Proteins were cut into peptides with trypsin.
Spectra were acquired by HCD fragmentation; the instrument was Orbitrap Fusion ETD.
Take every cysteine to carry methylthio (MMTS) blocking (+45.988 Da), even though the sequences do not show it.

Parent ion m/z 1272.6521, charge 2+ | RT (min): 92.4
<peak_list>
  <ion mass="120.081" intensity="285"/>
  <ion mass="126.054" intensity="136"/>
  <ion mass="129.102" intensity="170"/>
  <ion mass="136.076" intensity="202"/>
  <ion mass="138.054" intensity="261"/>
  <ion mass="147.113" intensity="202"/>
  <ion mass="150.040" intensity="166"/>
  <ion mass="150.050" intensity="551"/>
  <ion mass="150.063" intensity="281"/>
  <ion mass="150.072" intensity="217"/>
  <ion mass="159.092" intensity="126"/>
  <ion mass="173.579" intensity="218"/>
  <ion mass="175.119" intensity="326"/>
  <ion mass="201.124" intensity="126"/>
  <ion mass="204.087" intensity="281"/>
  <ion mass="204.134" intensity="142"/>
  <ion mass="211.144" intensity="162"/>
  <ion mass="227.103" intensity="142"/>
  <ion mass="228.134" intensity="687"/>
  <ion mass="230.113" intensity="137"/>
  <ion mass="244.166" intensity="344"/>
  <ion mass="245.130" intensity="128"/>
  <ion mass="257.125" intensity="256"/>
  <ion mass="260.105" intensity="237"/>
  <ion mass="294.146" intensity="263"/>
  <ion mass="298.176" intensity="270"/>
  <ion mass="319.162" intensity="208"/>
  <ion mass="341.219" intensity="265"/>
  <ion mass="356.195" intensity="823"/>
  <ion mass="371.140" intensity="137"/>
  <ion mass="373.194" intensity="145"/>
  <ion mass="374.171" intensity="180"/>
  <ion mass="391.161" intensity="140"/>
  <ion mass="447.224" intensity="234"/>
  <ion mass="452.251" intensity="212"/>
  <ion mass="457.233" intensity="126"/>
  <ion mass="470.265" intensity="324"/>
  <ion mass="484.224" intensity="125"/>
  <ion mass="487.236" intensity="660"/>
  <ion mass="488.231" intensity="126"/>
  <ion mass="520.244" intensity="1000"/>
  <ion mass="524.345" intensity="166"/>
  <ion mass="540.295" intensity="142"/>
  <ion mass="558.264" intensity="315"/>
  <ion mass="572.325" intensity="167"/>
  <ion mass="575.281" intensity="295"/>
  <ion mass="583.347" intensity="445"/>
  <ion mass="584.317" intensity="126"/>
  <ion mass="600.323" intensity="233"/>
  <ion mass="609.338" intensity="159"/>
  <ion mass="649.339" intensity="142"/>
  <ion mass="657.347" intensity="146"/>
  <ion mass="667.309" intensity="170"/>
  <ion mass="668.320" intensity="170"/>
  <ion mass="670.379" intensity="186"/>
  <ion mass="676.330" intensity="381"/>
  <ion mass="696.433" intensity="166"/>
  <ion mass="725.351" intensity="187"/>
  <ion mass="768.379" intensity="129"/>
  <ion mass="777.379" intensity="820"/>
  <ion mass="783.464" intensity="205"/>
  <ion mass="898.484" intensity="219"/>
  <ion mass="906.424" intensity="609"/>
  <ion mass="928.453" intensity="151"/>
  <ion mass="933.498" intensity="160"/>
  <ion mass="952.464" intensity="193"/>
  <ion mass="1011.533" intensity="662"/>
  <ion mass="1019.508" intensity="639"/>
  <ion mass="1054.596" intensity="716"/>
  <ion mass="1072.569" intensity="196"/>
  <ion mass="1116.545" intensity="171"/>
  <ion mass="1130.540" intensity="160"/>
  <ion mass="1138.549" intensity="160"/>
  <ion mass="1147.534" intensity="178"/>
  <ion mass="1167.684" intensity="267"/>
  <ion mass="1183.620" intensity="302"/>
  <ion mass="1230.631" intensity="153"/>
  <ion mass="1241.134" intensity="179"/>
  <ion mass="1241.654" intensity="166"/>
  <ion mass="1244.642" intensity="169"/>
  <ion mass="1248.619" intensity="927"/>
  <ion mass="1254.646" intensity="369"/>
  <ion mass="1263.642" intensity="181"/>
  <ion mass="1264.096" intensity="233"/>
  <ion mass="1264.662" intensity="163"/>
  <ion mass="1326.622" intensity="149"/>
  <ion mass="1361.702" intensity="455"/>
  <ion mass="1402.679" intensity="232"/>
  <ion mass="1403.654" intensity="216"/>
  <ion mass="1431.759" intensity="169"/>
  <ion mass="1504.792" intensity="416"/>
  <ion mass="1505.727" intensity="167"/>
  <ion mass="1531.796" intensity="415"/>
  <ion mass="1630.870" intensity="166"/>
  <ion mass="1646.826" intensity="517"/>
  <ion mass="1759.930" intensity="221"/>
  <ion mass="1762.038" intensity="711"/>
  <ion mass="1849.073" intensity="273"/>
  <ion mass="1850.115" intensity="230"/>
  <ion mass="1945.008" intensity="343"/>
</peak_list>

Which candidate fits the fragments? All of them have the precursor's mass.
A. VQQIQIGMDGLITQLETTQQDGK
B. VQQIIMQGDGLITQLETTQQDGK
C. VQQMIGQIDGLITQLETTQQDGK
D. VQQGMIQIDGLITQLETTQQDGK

Candidate C.

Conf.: near certain
Fragment assignments:
y1-H2O: 129.102
y1: 147.113
y2: 204.134
b2: 228.134
y3: 319.162
b3: 356.195
int QMI: 373.194
y4: 447.224
b4: 487.236
y5-NH3: 558.264
a5: 572.325
y5: 575.281
b5: 600.323
b6: 657.347
y6: 676.330
b7-NH3: 768.379
y7: 777.379
b8: 898.484
y8: 906.424
y9: 1019.508
y10-NH3: 1130.540
b11: 1183.620
y11: 1248.619
parent-H2O²⁺: 1263.642
y12: 1361.702
y14: 1531.796
y15: 1646.826
y16: 1759.930
y18: 1945.008